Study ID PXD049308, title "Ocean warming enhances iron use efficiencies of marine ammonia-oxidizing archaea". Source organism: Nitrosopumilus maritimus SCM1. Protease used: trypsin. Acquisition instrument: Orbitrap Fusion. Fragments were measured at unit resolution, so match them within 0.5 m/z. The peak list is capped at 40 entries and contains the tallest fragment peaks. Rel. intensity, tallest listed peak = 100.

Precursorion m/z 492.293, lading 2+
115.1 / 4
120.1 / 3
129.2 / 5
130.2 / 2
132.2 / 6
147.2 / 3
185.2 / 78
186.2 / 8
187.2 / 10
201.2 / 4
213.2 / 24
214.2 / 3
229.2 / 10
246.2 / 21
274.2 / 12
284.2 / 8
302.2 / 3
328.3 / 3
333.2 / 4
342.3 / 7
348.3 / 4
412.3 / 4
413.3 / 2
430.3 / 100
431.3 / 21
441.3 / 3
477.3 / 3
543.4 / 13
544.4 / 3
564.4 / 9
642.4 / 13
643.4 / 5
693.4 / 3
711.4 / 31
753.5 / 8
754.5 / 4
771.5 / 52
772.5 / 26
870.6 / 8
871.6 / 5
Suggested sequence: LVEVIPGEK (confidence 0.99)
Modifications: none
Molecular formula: C45H78N10O14
Matched intensity: 72%
Cleavages seen: 7 of 8
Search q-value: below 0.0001
Source protein: 3-hydroxybutyryl-CoA dehydrogenase (Nmar_1028, A9A3J2)
Species: Nitrosopumilus maritimus
Measured neutral mass: 982.571 Da
Stretches of unproven order: G7-E8
Fragment annotation:
430.3	y4
185.2	a2
771.5	y7
772.5	y7 isotope
213.2	b2
431.3	y4 isotope
642.4	y6
543.4	y5
753.5	y7-H2O
870.6	y8
342.3	b3
871.6	y8 isotope
129.2	y1-H2O
643.4	y6 isotope
412.3	y4-H2O
333.2	y3
544.4	y5 isotope
147.2	y1
441.3	b4